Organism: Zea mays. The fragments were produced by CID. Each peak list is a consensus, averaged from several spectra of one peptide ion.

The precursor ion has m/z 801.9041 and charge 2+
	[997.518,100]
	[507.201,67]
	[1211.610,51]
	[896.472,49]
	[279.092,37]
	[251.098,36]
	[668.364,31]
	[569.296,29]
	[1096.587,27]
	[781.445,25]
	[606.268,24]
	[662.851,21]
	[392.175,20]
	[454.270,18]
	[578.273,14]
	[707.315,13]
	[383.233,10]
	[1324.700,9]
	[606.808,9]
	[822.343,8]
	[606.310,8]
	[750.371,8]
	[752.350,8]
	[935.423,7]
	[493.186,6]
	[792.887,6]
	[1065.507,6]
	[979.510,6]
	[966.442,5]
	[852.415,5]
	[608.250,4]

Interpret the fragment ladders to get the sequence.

Since the precursor at m/z 801.9041 has charge 2+, its neutral mass is 1601.794 Da.

y fragments, read from the C-terminus, starting with one water and one proton (19.018):
y(n) 383.233: +364.215 = residues not identified by this step
y(n) 454.270: +71.037 = A
y(n) 569.296: +115.026 = D
y(n) 668.364: +99.068 = V
y(n) 781.445: +113.081 = L/I
y(n) 896.472: +115.027 = D
y(n) 997.518: +101.046 = T
y(n) 1096.587: +99.069 = V
y(n) 1211.610: +115.023 = D
y(n) 1324.700: +113.090 = L/I
Intact peptide (MH+) less the final y ion: 278.10 = a gap, perhaps D + Y, or F + M

b ladder (N-terminus first), start = proton (1.007):
b2 279.092: +278.085 = a gap, perhaps D + Y, or M + M(+15.99)
b3 392.175: +113.083 = L/I
b4 507.201: +115.026 = D
b5 606.268: +99.067 = V
b6 707.315: +101.047 = T
b7 822.343: +115.028 = D
b8 935.423: +113.080 = L/I

The steps fix (278.085 Da)LDVTDLVDA(364.215 Da), where a mass stands for residues that they leave open. L = Leu or Ile.

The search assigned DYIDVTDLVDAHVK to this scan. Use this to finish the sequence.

The gap of 278.085 is DY, calculated 278.090.
The gap of 364.215 is HVK, calculated 364.222.
Calculated mass 1601.794 Da; observed 1601.794 Da.

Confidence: 99%
Interpreted peaks: 251.10 is a2 | 279.09 is b2 | 383.23 is y3 | 392.18 is b3 | 454.27 is y4 | 507.20 is b4 | 569.30 is y5 | 578.27 is a5 | 606.27 is b5 | 606.31 is y11^2 | 606.81 is y11^2 isotope | 662.85 is y12^2 | 668.36 is y6 | 707.32 is b6 | 781.45 is y7 | 792.89 is precursor-H2O^2 | 822.34 is b7 | 896.47 is y8 | 935.42 is b8 | 979.51 is y9-H2O | 997.52 is y9 | 1096.59 is y10 | 1211.61 is y11 | 1324.70 is y12